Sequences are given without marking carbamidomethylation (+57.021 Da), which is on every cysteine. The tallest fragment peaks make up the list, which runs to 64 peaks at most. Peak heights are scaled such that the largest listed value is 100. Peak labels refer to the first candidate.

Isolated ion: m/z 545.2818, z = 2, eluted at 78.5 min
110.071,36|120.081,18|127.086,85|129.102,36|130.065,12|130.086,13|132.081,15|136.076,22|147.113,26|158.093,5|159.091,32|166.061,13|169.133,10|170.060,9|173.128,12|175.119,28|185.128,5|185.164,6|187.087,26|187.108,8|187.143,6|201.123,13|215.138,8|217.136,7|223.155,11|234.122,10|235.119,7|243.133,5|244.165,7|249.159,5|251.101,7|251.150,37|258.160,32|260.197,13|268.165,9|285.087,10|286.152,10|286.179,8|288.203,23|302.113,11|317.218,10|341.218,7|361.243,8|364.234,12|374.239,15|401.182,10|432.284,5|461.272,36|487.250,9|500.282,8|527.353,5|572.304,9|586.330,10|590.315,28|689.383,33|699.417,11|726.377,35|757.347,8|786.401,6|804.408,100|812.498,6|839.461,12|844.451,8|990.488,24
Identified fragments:
| m/z | ion |
|---|---|
| 129.102 | y1-18 |
| 130.086 | y1-17 |
| 147.113 | y1 |
| 159.091 | immonium W |
| 258.160 | a2 |
| 260.197 | y2 |
| 286.152 | b2 |
| 317.218 | y3 |
| 374.239 | y4 |
| 401.182 | b3 |
| 461.272 | y5 |
| 572.304 | y6-18 |
| 590.315 | y6 |
| 689.383 | y7 |
| 786.401 | y8-18 |
| 804.408 | y8 |
| 990.488 | y9 |
Sequences that fit:
- VWDVESGGLK, 99%
Monoisotopic mass: 1088.5502 Da; Precursor mass error: -1.1 ppm; Matched intensity: 40%; Bond coverage: 9 of 9; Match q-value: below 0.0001; From protein: Ribosome biogenesis protein WDR12 (Wdr12, Q9JJA4); Species: Mus musculus; Neutral mass: 1088.549 Da

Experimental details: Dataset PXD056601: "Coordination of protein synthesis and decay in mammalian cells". The biological material was derived from Mus musculus. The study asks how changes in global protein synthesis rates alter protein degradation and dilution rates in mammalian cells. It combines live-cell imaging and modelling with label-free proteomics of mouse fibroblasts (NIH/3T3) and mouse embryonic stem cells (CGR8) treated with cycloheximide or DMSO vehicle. Digested with trypsin. Instrument used: Orbitrap Exploris 480. Fragmentation used: HCD.